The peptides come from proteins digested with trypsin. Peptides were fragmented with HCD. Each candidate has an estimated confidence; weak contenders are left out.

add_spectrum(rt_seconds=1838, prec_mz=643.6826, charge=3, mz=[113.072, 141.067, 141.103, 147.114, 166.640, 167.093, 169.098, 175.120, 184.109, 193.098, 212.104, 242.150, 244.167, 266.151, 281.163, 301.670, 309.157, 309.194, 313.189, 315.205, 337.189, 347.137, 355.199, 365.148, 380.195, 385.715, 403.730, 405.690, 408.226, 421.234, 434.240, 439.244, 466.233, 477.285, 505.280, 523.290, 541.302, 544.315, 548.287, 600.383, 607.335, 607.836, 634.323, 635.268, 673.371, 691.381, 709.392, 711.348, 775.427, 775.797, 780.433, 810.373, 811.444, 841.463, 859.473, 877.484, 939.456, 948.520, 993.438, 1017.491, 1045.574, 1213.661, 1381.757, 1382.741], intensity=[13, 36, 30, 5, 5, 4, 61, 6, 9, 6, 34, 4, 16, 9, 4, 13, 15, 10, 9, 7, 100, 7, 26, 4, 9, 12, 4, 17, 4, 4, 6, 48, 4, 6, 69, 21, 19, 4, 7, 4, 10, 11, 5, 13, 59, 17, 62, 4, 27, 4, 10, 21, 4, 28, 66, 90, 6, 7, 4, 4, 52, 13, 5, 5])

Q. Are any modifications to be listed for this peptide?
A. Yes, it bears carbamylation on the N-terminus.

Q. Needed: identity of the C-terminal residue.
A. K = lysine.

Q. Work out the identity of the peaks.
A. 147.114 = y1 +K; 244.167 = y2 +P; 315.205 = y3 +A; 541.302 = y5 +PE; 709.392 = y7 +PA; 355.199 = y7 2+; 780.433 = y8 +A; 877.484 = y9 +P; 439.244 = y9 2+; 948.520 = y10 +A; 1045.574 = y11 +P; 523.290 = y11 2+; 1213.661 = y13 +PA; 607.335 = y13 2+; 1381.757 = y15 +PA; 691.381 = y15 2+; 775.427 = y17 2+ +PA; 859.473 = y19 2+ +PA; 141.067 = b1 +[Carbamyl]-P; 212.104 = b2 +A; 309.157 = b3 +P; 380.195 = b4 +A; 548.287 = b6 +PA; 113.072 = a1; 184.109 = a2; 281.163 = a3; 141.103 = int. AP-CO; 169.098 = int. AP; 266.151 = int. PAP; 337.189 = int. APAP; 434.240 = int. PAPAP; 466.233 = int. PAPEA; 505.280 = int. PAPAPA; 607.836 = y13 2+ iso1

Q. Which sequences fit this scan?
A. [Carbamyl]-PAPAPAPAPAPAPAPAPEAPK, 99%